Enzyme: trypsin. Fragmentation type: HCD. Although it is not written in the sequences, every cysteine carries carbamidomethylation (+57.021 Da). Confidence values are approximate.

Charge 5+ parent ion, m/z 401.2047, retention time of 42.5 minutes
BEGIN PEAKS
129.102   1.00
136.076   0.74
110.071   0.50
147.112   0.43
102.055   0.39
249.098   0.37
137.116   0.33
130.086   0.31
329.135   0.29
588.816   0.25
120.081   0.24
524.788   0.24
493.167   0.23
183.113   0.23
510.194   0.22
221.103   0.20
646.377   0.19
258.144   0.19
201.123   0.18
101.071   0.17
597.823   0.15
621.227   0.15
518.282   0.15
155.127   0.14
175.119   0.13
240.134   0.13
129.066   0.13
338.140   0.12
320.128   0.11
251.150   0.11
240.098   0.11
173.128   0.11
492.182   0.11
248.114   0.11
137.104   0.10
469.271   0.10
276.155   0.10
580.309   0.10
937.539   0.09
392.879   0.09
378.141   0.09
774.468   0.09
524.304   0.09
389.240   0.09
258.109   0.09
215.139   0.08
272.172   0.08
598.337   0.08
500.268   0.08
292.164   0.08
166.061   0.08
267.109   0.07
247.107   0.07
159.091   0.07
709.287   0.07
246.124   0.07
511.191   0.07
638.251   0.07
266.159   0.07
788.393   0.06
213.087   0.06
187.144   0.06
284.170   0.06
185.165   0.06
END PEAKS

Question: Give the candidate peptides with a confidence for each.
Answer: AQHEDQVEQYKKELEK 99%

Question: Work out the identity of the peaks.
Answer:
- 147.11: y1+
- 276.16: y2+
- 389.24: y3+
- 518.28: y4+
- 646.38: y5+
- 774.47: y6+
- 937.54: y7+
- 469.27: y7++
- 597.82: y9++
- 709.29: b6+
- 129.10: y1-H2O+
- 130.09: y1-NH3+
- 258.14: y2-H2O+
- 500.27: y4-H2O+
- 524.79: y8-NH3++
- 588.82: y9-H2O++
- 510.19: int. QHED
- 101.07: imm Q
- 102.06: imm E
- 110.07: imm H
- 136.08: imm Y

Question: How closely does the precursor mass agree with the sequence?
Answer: The error is +3.4 ppm, given a calculated m/z of 401.2033.

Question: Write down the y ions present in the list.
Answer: y1, y2, y3, y4, y5, y6, y7 and y9.

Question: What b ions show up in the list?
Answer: b6.

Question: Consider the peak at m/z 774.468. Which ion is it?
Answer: m/z 774.468 = y6+; the last 6 residues (KKELEK), charge 1+.